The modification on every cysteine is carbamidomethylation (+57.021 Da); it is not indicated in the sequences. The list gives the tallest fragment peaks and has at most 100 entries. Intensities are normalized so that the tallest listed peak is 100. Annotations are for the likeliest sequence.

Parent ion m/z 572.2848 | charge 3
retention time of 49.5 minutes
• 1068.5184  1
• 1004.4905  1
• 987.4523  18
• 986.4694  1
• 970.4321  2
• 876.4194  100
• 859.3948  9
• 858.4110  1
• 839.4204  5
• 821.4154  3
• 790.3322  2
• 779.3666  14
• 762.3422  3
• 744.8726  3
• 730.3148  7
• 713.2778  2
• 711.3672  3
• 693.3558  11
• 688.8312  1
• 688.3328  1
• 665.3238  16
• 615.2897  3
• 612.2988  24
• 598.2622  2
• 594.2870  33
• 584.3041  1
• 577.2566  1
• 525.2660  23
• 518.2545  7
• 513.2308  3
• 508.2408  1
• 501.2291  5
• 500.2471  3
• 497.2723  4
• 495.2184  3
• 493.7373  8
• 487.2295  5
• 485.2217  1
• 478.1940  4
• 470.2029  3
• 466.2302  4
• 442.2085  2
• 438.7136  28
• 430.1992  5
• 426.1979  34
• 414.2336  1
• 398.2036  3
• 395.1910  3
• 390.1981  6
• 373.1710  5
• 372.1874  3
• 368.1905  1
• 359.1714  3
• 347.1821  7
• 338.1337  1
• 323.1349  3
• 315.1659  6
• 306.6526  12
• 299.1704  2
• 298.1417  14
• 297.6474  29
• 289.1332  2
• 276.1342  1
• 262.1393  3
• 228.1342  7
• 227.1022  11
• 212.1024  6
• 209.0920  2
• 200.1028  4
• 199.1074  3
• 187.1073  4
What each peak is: [(262.14, "y2 +DK"), (390.20, "y3 +Q"), (518.25, "y4 +Q"), (665.32, "y5 +F"), (779.37, "y6 +N"), (876.42, "y7 +P"), (438.71, "y7++"), (744.87, "y13++"), (227.10, "b2 +PE"), (298.14, "b3 +A"), (426.20, "b4 +Q"), (525.27, "b5 +V"), (612.30, "b6 +S"), (711.37, "b7 +V"), (839.42, "b8 +Q"), (372.19, "y3-H2O"), (373.17, "y3-NH3"), (500.25, "y4-H2O"), (501.23, "y4-NH3"), (762.34, "y6-NH3"), (858.41, "y7-H2O"), (859.39, "y7-NH3"), (430.20, "y7-NH3++"), (986.47, "y8-H2O"), (987.45, "y8-NH3"), (493.74, "y8-H2O++"), (209.09, "b2-H2O"), (508.24, "b5-NH3"), (594.29, "b6-H2O"), (693.36, "b7-H2O"), (821.42, "b8-H2O"), (199.11, "a2"), (398.20, "a4"), (497.27, "a5"), (584.30, "a6"), (187.11, "internal VS"), (200.10, "internal AQ"), (212.10, "internal PN"), (228.13, "internal QV"), (276.13, "internal FQ"), (299.17, "internal AQV"), (315.17, "internal QVS"), (359.17, "internal PNF"), (414.23, "internal QVSV"), (487.23, "internal QPNF"), (615.29, "internal PNFQQ"), (730.31, "internal PNFQQD")]
Interpretation: PEAQVSVQPNFQQDK (confidence 99%)
PTMs: none | Elemental formula: C74H115N21O26 | Monoisotopic mass: 1713.8322 Da | Mass error: +0.2 ppm | Share of listed intensity explained: 83% | Protein: Prostaglandin-H2 D-isomerase (PTGDS, P41222) | Residues: 24-38 | Species: Homo sapiens | Stretches of unproven order: P1-E2, D14-K15

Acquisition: The sample under study is from Homo sapiens. Conditions of this sample: material: cerebrospinal fluid microvesicles. Fragmentation by HCD.